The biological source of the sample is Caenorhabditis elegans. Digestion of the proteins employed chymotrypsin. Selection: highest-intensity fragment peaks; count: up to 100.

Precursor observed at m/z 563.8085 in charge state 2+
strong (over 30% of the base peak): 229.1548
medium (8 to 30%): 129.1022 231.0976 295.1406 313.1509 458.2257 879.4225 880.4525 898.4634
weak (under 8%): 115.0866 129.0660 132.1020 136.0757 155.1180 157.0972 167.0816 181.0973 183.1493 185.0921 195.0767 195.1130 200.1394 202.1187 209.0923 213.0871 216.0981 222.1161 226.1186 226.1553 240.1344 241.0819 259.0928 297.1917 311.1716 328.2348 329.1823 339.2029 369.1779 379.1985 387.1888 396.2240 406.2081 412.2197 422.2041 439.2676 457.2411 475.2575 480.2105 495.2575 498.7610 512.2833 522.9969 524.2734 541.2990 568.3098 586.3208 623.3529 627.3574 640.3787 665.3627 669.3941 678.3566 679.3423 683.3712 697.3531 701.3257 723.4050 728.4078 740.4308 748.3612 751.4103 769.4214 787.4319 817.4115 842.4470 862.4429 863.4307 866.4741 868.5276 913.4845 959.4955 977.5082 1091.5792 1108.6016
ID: EEKAKPSQPL
Conf.: almost certain, 99%
Calculated mass: 1125.6030 Da; Matched intensity: 60%; Bonds covered: 7 of 9; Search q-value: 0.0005; Neutral mass: 1125.602 Da; Residues whose order the peaks leave open: S7-Q8
Fragment ions: 132.1020 (y1); 157.0972 (PS-CO internal); 167.0816 (PS-H2O internal); 185.0921 (PS internal); 200.1394 (KA internal); 216.0981 (SQ internal); 226.1186 (QP internal); 226.1553 (KP internal); 229.1548 (y2); 231.0976 (a2); 241.0819 (b2-H2O); 259.0928 (b2); 295.1406 (PSQ-H2O internal); 297.1917 (AKP internal); 311.1716 (EKA-H2O internal); 313.1509 (PSQ internal); 328.2348 (KAK internal); 329.1823 (EKA internal); 339.2029 (y3-H2O); 369.1779 (b3-H2O); 387.1888 (b3); 458.2257 (b4); 524.2734 (y5-NH3); 541.2990 (y5); 568.3098 (b5-H2O); 586.3208 (b5); 665.3627 (b6-H2O); 669.3941 (y6); 683.3712 (b6); 723.4050 (y7-NH3); 740.4308 (y7); 868.5276 (y8); 880.4525 (b8-H2O); 898.4634 (b8); 977.5082 (b9-H2O)